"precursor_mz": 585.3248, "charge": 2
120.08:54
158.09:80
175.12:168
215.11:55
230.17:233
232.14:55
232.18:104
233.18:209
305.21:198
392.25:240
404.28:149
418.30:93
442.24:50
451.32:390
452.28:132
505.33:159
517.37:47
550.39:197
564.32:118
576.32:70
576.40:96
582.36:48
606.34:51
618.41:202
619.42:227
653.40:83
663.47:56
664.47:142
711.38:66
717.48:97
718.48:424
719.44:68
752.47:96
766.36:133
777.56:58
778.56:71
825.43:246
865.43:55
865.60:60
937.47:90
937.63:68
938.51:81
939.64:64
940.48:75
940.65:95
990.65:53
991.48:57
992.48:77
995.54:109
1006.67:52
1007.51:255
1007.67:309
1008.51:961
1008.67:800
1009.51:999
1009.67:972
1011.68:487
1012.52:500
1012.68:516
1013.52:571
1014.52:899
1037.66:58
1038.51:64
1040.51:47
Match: [+304.2071]-VC[+57.0215]FNLGR (highly likely)
PTMs: a TMTpro tag on the N-terminus and carbamidomethylation on C2
Molecular formula: C45[13C]7H85N13[15N]2O13S
Monoisotopic mass: 1168.6348 Da
Explained intensity: 13%
Bonds covered: 6 of 6
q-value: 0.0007
From protein: Dystrophia myotonica WD repeat-containing protein (Dmwd, Q08274)
Species: Mus musculus
Measured neutral mass: 1168.635 Da
Residues the ladder does not order: none
Ions assigned: b4+ at 825.43; whole tag at 305.21; y1+ at 175.12; b1+ at 404.28; y6+ at 766.36; b2+ at 564.32; b6+ at 995.54; b5+ at 938.51; y1-NH3+ at 158.09; p-H2O++ at 576.32; b3+ at 711.38; y2-NH3+ at 215.11; y2+ at 232.14; immonium F at 120.08; y5+ at 606.34; y4-NH3+ at 442.24

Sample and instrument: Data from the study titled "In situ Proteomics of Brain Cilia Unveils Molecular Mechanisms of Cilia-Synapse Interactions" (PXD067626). This one is from Mus musculus. Conditions of this sample: extract: streptavidin-enriched biotinylated proteins; fraction: fraction 10. Peptides were generated by digestion with trypsin. The data were collected using HCD fragmentation.